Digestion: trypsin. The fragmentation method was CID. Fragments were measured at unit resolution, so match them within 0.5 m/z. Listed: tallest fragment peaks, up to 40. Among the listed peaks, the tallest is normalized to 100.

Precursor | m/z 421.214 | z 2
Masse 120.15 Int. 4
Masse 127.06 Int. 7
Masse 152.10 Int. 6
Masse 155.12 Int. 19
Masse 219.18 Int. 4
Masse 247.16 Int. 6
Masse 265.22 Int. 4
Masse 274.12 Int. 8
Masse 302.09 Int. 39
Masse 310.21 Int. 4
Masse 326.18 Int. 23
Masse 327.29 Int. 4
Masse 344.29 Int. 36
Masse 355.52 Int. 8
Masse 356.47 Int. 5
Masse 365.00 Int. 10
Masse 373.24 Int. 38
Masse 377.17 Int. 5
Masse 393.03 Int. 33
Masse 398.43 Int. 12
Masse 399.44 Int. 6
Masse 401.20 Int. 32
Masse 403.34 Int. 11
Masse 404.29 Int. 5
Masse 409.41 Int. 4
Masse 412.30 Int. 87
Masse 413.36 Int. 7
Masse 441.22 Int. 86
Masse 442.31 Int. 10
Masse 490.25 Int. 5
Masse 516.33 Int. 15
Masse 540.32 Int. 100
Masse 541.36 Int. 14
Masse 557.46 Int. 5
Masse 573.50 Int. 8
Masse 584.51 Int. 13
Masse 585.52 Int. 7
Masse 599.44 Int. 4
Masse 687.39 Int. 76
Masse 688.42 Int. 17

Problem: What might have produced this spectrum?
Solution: GPFVDGHL (confidence 99%)

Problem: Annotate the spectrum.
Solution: 540.32: y5+; 412.30: p-H2O++; 441.22: y4+; 687.39: y6+; 302.09: b3+; 344.29: y6++; 393.03: y7++; 401.20: b4+; 326.18: y3+; 155.12: b2+; 688.42: y6+ isotope; 516.33: b5+; 541.36: y5+ isotope; 442.31: y4+ isotope; 274.12: a3+; 127.06: a2+; 120.15: Imm-F

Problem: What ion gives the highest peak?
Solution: Peak at m/z 540.32, assigned y5+: the last 5 residues (VDGHL), charge 1+.

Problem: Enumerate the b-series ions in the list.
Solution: b2, b3, b4 and b5.